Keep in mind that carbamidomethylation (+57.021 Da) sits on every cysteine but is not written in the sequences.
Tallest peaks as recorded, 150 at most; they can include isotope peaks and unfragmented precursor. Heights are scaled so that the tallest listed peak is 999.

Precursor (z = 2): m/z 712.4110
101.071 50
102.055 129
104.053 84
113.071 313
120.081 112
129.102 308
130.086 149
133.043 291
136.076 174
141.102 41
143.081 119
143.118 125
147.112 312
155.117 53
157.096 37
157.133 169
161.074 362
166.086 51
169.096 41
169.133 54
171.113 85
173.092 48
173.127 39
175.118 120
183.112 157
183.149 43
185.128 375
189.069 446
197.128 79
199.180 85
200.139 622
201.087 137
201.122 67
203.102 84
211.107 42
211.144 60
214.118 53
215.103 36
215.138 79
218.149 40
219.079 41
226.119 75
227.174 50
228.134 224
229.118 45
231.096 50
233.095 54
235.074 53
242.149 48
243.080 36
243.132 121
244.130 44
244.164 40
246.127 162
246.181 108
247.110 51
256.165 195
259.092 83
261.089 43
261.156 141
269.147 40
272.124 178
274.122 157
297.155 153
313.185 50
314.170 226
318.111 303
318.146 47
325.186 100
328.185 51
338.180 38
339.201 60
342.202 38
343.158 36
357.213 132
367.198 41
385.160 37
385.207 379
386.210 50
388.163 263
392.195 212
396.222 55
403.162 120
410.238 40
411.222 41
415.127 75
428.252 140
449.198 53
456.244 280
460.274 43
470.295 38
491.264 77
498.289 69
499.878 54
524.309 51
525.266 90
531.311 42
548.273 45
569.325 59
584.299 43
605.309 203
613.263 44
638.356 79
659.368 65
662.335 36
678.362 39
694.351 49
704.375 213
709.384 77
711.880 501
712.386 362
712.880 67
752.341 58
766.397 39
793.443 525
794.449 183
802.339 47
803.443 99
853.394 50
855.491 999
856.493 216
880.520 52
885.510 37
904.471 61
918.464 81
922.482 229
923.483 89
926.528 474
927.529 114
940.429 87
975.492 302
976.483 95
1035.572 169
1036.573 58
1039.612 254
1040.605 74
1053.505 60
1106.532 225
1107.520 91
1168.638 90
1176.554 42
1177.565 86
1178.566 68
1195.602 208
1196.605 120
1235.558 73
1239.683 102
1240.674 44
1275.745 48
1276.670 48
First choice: IAAELAPVQAELAK
Confidence in the match: 0.99
PTMs: none
Calculated monoisotopic mass: 1422.8082 Da
Error: -0.5 ppm
Bonds covered: 10 of 13
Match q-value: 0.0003
Observed mass: 1422.807 Da
Fragment assignments: {"147.112": "y(1)", "218.149": "y(2)", "460.274": "y(4)", "531.311": "y(5)", "659.368": "y(6)", "855.491": "y(8)", "428.252": "y(8)++", "926.528": "y(9)", "1039.612": "y(10)", "1239.683": "y(12)", "185.128": "b(2)", "256.165": "b(3)", "385.207": "b(4)", "498.289": "b(5)", "569.325": "b(6)", "129.102": "y(1)-H2O", "130.086": "y(1)-NH3", "200.139": "y(2)-H2O", "201.122": "y(2)-NH3", "367.198": "b(4)-H2O", "157.133": "a(2)", "357.213": "a(4)", "470.295": "a(5)", "272.124": "int AAE", "314.170": "int AEL", "325.186": "int PVQ", "396.222": "int APVQ", "411.222": "int ELAP", "525.266": "int PVQAE", "101.071": "immonium Q", "102.055": "immonium E", "386.210": "b(4) isotope", "856.493": "y(8) isotope", "927.529": "y(9) isotope"}

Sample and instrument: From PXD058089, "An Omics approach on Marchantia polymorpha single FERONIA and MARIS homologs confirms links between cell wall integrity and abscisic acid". Biological source: Marchantia polymorpha. Recorded for this sample: run type: fraction series; material: thallus with rhizoids; pooled conditions: Tak-1, Tak-2, Mpfer-1, Mpmri-1; extract: strong cation exchange fractionation; fraction: SCX fraction 5. Enzymatic digestion was performed using trypsin. Note that the data were acquired on Q Exactive Plus with HCD fragmentation.